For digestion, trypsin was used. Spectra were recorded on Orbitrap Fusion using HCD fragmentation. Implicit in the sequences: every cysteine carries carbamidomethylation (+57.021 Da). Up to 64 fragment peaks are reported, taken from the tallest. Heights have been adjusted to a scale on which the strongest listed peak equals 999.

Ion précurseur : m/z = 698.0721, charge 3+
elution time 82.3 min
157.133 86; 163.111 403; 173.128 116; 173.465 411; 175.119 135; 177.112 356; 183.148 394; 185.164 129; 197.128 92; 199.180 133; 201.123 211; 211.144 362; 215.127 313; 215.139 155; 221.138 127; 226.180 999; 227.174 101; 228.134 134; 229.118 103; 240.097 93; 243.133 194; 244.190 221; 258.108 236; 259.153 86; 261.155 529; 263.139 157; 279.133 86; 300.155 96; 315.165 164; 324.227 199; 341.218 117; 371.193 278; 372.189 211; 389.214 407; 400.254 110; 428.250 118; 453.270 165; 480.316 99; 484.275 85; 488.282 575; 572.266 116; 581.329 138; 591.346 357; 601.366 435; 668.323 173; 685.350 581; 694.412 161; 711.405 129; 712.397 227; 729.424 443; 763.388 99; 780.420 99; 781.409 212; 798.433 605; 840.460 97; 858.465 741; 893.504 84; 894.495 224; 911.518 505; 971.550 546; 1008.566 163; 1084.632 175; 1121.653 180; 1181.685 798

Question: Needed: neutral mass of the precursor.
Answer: Neutral mass = 3 × (m/z − 1.00728) = 2091.194 Da.

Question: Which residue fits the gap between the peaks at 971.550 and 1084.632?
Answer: The gap comes to 113.082. The residue that fits is leucine or isoleucine (L/I), residue mass 113.084.

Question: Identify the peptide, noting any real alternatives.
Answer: ISNIQEILPLLEQIVQGGK 99%

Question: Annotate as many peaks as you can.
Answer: 173.128 -> a2; 183.148 -> internal-LP-CO; 199.180 -> internal-IL-CO; 201.123 -> b2; 211.144 -> internal-LP; 215.139 -> internal-EI-CO; 227.174 -> internal-IL; 228.134 -> internal-NI; 240.097 -> internal-QE-H2O; 243.133 -> internal-EI; 258.108 -> internal-QE; 261.155 -> y3; 315.165 -> b3; 324.227 -> internal-ILP; 341.218 -> internal-QIV; 371.193 -> internal-IQE; 372.189 -> y4-NH3; 389.214 -> y4; 400.254 -> a4; 428.250 -> b4; 453.270 -> internal-EILP; 484.275 -> internal-IQEI; 488.282 -> y5; 581.329 -> internal-PLLEQ; 591.346 -> y11(2+); 601.366 -> y6; 668.323 -> b6-NH3; 685.350 -> b6; 694.412 -> internal-PLLEQI; 712.397 -> y7-NH3; 729.424 -> y7; 780.420 -> b7-H2O; 781.409 -> b7-NH3; 798.433 -> b7; 840.460 -> y8-H2O; 858.465 -> y8; 893.504 -> b8-H2O; 894.495 -> b8-NH3; 911.518 -> b8; 971.550 -> y9; 1008.566 -> b9; 1084.632 -> y10; 1121.653 -> b10; 1181.685 -> y11

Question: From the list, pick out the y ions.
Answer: y3, y4, y5, y6, y7, y8, y9, y10 and y11.

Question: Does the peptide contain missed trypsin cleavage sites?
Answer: The peptide contains none.

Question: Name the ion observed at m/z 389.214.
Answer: The m/z 389.214 peak is y4, meaning the last 4 residues (QGGK), charge 1+.

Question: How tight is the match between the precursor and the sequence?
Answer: Theoretical m/z 698.0719; mass error +0.2 ppm.